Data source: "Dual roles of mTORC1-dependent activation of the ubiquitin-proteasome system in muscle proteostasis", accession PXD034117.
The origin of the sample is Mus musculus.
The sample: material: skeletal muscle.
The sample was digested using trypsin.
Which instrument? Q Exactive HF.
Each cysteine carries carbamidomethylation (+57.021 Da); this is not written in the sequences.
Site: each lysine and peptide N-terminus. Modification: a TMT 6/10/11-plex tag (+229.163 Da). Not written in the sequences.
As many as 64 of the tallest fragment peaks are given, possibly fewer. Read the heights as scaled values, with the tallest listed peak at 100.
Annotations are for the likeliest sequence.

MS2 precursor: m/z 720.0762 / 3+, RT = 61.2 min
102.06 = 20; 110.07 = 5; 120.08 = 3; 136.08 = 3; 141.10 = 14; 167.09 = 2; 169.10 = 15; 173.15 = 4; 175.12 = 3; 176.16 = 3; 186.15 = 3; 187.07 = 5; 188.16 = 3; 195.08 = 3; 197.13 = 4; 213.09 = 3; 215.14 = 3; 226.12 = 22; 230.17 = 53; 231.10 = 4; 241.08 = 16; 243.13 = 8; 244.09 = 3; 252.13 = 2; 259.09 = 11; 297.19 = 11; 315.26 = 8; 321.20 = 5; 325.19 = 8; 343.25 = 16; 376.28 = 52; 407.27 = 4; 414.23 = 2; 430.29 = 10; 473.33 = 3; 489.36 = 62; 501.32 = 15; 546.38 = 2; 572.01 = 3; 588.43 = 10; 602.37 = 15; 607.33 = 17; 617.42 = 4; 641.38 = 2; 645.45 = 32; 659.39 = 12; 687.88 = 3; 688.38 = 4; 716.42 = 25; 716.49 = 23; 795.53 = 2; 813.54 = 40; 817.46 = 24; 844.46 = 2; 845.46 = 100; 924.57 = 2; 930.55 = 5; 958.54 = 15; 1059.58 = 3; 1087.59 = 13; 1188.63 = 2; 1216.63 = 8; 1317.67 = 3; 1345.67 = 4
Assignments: 845.46 = b7; 489.36 = y2; 230.17 = tag ion; 376.28 = y1; 813.54 = y6; 645.45 = y4; 716.42 = b6; 817.46 = a7; 716.49 = y5; 226.12 = internal PAG; 102.06 = imm(E); 241.08 = internal EE-H2O; 343.25 = b1; 602.37 = b4; 169.10 = internal PA; 958.54 = b8; 501.32 = b3; 141.10 = internal PA-CO; 1087.59 = b9; 659.39 = b5; 259.09 = internal EE; 588.43 = y3; 430.29 = b2; 1216.63 = b10; 325.19 = internal PAGV; 243.13 = internal EI; 315.26 = a1; 187.07 = internal GE; 930.55 = a8; 1345.67 = b11; 407.27 = y6++; 231.10 = internal EE-CO; 1317.67 = a11; 244.09 = internal GGE; 473.33 = a3; 215.14 = internal EI-CO; 1059.58 = a9; 924.57 = y7-H2O; 641.38 = b5-H2O; 1188.63 = a10
Proposed peptide: ISATGGEIEEEPAGVLK (firm, 99%)
Elemental formula: C89[13C]8H162N20[15N]2O32 | Calculated mass: 2157.1935 Da | Precursor error: +6.2 ppm | Explained intensity: 87% | Source protein: Dysferlin (Dysf, Q9ESD7) | Position in protein: 487-503 | Protein's organism: Mus musculus | Neutral mass: 2157.207 Da